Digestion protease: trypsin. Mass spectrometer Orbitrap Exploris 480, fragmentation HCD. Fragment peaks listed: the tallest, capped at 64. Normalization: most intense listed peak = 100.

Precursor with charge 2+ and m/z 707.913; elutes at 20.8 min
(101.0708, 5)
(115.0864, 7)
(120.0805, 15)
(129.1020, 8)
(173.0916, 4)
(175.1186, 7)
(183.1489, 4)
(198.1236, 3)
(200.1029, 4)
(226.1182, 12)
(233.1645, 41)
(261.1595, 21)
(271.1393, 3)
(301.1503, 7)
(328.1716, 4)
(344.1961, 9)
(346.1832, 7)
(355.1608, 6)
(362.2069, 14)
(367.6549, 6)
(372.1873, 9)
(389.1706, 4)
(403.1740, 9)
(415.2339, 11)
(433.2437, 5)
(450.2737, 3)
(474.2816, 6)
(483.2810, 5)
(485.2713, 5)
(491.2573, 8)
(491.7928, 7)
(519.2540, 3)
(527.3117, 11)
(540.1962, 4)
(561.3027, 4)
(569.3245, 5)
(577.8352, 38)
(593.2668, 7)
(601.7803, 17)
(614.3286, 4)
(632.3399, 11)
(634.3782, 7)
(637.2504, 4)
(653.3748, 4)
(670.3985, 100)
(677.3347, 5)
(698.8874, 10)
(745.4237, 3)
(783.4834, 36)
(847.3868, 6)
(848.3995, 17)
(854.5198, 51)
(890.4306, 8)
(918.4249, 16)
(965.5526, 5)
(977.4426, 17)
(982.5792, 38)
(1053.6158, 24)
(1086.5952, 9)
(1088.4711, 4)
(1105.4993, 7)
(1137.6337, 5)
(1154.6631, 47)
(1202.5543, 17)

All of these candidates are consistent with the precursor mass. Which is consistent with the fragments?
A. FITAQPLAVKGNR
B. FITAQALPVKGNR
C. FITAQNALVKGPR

Candidate B. Totals of matched b and y ions: 15 for A, 19 for B and 13 for C.

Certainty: 0.99
Annotated peaks: 101.0708 imm(Q), 120.0805 imm(F), 173.0916 internal TA, 175.1186 y1, 200.1029 internal AQ, 233.1645 a2, 261.1595 b2, 271.1393 internal AQA, 301.1503 internal TAQ, 328.1716 y3-18, 344.1961 b3-18, 346.1832 y3, 362.2069 b3, 372.1873 internal TAQA, 415.2339 b4-18, 433.2437 b4, 474.2816 y4, 483.2810 y9-17(2+), 491.7928 y9(2+), 527.3117 y10(2+), 561.3027 b5, 569.3245 y11-17(2+), 577.8352 y11(2+), 614.3286 b6-18, 632.3399 b6, 634.3782 y12(2+), 653.3748 y6-17, 670.3985 y6, 745.4237 b7, 783.4834 y7, 854.5198 y8, 965.5526 y9-17, 982.5792 y9, 1053.6158 y10, 1137.6337 y11-17, 1154.6631 y11